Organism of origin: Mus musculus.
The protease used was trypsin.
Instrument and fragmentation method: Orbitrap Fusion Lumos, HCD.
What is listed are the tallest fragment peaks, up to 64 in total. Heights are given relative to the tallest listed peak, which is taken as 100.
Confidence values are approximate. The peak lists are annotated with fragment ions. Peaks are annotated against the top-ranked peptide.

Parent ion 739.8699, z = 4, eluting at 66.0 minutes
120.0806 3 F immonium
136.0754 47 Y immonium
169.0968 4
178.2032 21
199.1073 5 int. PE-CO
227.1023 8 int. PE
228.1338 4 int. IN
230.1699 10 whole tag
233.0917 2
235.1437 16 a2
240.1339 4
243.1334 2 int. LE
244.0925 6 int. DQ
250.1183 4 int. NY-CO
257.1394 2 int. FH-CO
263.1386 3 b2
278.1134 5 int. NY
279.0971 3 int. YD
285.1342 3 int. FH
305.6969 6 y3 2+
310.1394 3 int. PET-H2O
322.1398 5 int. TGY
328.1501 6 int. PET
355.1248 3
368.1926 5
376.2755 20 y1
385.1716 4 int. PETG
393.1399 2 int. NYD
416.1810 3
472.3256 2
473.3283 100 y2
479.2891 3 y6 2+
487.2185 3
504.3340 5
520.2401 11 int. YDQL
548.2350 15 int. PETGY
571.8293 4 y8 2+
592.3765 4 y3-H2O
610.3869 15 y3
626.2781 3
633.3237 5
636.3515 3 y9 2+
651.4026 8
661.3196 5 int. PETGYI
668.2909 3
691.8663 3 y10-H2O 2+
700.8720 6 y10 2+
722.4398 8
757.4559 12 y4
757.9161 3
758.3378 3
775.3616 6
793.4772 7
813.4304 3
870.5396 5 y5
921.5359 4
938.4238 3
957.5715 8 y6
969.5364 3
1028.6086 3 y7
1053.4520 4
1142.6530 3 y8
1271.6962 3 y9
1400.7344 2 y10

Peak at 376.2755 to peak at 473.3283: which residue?
A difference of 97.0528 is observed; it matches proline (P), residue mass 97.0528.

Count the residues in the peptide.
Number of residues: 23.

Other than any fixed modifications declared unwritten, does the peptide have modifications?
Yes. Modification list: a TMT 6/10/11-plex tag on K23.

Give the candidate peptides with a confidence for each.
- VYPETGYINYDQLEENASLFHPK(+229.16)	confident, 99%

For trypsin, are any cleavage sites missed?
Missed cleavages: none.

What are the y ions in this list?
y1, y2, y3, y4, y5, y6, y7, y8, y9 and y10.